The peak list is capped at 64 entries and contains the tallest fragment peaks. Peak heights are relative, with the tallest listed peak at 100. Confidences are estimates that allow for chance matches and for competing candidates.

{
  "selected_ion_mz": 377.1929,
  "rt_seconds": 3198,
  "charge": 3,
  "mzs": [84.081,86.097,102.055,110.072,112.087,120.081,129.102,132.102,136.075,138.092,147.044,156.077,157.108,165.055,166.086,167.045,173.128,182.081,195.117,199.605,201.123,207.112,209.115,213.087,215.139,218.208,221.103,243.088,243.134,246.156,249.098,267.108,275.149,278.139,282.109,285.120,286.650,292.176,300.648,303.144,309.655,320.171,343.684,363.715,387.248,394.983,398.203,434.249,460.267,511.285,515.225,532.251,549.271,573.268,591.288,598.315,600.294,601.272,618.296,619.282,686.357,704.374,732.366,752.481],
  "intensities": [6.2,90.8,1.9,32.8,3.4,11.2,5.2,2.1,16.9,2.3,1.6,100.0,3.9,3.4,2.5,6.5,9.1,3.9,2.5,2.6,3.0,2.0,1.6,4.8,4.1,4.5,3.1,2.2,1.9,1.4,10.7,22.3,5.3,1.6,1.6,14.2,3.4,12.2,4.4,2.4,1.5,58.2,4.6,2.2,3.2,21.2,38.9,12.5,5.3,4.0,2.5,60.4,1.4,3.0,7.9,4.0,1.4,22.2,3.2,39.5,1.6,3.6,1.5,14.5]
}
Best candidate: RYPDSILEH
P(correct): 99%
Lower-ranked matches: nothing close
Modifications: none
Cleavages seen: 7 of 8
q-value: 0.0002
Source protein: DNA replication licensing factor MCM4 (MCM4, P33991)
Position in protein: 248-256
Taxon: Homo sapiens
Neutral mass: 1128.557 Da
Stretches of unproven order: R1-Y2
Fragment ions: 86.097 -> imm. L/I | 102.055 -> imm. E | 110.072 -> imm. H | 112.087 -> imm. R-NH3 | 136.075 -> imm. Y | 156.077 -> y1 | 173.128 -> internal SI-CO | 199.605 -> y3++ | 201.123 -> internal SI | 209.115 -> b3++ | 213.087 -> internal PD | 215.139 -> internal LE-CO | 243.134 -> internal LE | 267.108 -> y2-H2O | 285.120 -> y2 | 292.176 -> a2 | 303.144 -> b2-NH3 | 320.171 -> b2 | 398.203 -> y3 | 511.285 -> y4 | 515.225 -> b4-NH3 | 532.251 -> b4 | 591.288 -> a5 | 598.315 -> y5 | 601.272 -> b5-H2O | 619.282 -> b5 | 704.374 -> a6 | 732.366 -> b6

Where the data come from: Organism of origin: Homo sapiens. Conditions of this sample: extract: MHC class I immunoprecipitated peptides. Which protease was used? None; the peptides were measured undigested. What were the spectra measured on? orbitrap.